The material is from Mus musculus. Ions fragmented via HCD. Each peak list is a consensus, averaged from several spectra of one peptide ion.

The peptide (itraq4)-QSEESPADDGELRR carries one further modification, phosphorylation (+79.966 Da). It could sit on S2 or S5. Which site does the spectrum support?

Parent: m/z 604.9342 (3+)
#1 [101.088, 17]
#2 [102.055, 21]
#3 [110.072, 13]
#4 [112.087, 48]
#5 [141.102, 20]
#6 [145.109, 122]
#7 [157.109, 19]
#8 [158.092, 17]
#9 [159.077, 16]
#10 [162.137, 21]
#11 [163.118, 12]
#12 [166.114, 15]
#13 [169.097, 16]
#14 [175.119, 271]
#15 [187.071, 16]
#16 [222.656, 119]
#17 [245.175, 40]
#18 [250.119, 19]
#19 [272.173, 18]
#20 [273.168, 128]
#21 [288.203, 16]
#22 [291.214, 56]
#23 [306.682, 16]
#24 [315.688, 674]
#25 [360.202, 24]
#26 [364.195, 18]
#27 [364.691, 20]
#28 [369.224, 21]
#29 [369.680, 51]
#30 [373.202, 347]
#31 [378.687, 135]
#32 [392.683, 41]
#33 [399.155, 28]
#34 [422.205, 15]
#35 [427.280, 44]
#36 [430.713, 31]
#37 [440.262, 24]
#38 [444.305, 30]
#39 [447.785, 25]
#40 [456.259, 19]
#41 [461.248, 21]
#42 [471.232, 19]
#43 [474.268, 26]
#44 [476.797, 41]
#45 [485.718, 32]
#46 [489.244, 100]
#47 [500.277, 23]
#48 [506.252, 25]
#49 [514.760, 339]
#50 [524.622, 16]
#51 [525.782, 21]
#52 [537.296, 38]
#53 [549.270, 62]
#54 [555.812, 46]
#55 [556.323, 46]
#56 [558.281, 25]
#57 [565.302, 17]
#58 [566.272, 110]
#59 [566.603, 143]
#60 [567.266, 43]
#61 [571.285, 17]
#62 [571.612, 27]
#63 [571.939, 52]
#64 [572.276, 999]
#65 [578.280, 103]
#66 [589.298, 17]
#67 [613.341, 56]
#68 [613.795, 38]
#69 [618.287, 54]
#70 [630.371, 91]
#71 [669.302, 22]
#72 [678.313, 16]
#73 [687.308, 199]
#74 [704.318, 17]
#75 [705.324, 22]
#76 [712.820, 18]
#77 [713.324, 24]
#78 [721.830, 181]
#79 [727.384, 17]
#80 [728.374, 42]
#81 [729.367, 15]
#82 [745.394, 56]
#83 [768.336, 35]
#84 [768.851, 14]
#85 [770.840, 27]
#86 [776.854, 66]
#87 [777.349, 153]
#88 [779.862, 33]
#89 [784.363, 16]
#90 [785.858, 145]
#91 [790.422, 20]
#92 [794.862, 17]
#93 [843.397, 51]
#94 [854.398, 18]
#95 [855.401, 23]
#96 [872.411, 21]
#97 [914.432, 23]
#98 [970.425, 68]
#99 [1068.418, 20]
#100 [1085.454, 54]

S5 carries the modification: (itraq4)-QSEES(ph)PADDGELRR. b2 at 360.202, b3 at 489.244 and b4 at 618.287 can be matched with the modification on S5, but not with it on S2.

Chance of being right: 0.99
Fragment annotation:
| m/z | ion |
|---|---|
| 102.06 | imm. E |
| 112.09 | imm. R-NH3 |
| 141.10 | internal-PA-CO |
| 145.11 | tag ion |
| 157.11 | y1-H2O |
| 158.09 | y1-NH3 |
| 159.08 | internal-AD-CO |
| 166.11 | y2²⁺ |
| 169.10 | internal-PA |
| 175.12 | y1 |
| 187.07 | internal-AD |
| 222.66 | y3²⁺ |
| 245.18 | a1 |
| 273.17 | b1 |
| 306.68 | y5-H2O²⁺ |
| 315.69 | y5²⁺ |
| 360.20 | b2 |
| 364.20 | y6-H2O²⁺ |
| 364.69 | y6-NH3²⁺ |
| 373.20 | y6²⁺ |
| 399.16 | internal-PADD |
| 422.21 | y7-NH3²⁺ |
| 427.28 | y3-NH3 |
| 430.71 | y7²⁺ |
| 444.31 | y3 |
| 456.26 | internal-GELR |
| 461.25 | a3 |
| 471.23 | b3-H2O |
| 489.24 | b3 |
| 506.25 | y9-NH3²⁺ |
| 514.76 | y9²⁺ |
| 549.27 | y10-H3PO4²⁺ |
| 556.32 | y4-NH3 |
| 572.28 | precursor-H3PO4³⁺ |
| 613.34 | y5-NH3 |
| 613.80 | y11-H3PO4²⁺ |
| 618.29 | b4 |
| 630.37 | y5 |
| 678.31 | y12-H3PO4²⁺ |
| 687.31 | b5-H3PO4 |
| 721.83 | y13-H3PO4²⁺ |
| 727.38 | y6-H2O |
| 728.37 | y6-NH3 |
| 729.37 | y6-NH3 iso1 |
| 745.39 | y6 |
| 784.36 | b6-H3PO4 |
| 843.40 | y7-NH3 |
| 855.40 | b7-H3PO4 |
| 914.43 | y8-NH3 |
| 970.43 | b8-H3PO4 |
| 1085.45 | b9-H3PO4 |